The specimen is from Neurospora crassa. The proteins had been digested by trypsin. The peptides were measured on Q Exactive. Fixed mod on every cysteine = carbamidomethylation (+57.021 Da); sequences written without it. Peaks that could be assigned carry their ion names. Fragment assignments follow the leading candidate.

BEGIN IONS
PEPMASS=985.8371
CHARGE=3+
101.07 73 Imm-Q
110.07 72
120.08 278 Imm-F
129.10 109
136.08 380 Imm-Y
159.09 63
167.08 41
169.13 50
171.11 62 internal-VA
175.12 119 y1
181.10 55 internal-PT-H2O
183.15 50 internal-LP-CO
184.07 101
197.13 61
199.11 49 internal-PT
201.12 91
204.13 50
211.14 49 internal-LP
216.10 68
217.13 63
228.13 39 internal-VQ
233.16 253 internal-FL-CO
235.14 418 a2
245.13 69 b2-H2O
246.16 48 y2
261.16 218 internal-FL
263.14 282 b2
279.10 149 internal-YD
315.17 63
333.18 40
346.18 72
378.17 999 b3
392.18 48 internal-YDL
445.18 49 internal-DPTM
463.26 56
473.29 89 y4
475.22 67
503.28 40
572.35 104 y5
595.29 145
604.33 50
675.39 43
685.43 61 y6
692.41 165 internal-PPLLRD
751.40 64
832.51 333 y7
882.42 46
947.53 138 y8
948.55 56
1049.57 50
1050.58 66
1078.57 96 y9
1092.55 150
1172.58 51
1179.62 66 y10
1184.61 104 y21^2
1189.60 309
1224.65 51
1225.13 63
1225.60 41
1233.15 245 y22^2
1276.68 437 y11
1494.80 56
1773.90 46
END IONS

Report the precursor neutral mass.
Take the m/z, subtract 1.00728, multiply what remains by 3, and you get 2954.489 Da.

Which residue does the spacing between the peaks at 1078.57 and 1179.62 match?
It works out to 101.05, which fits threonine (T) (residue mass 101.05).

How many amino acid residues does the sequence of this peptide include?
The peptide has 26 residues.

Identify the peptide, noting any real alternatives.
1. VYDLPPLLRDPNNGDPTMDFLVQVAR [99%]